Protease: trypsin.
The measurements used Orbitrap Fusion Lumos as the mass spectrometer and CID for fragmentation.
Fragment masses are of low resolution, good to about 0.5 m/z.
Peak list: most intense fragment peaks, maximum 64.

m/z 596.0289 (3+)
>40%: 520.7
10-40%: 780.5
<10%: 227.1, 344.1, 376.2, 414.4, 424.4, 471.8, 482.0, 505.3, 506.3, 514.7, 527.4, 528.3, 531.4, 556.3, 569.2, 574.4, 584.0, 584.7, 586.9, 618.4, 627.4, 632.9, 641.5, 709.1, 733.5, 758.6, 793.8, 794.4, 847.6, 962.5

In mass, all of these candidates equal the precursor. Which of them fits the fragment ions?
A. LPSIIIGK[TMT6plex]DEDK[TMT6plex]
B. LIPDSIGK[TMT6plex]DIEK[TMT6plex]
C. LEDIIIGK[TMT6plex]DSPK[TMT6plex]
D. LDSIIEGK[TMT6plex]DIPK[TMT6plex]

LIPDSIGK[TMT6plex]DIEK[TMT6plex], candidate B. Matched b and y ion counts: 2 for A, 10 for B, 3 for C and 1 for D.

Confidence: 99%
Peak identities:
  376.2 y(1)
  505.3 y(2)
  506.3 y(2) 13C
  520.7 y(10)³⁺
  527.4 b(8)²⁺
  574.4 y(6)²⁺
  584.7 b(9)²⁺
  641.5 b(10)²⁺
  733.5 y(4)
  780.5 y(10)²⁺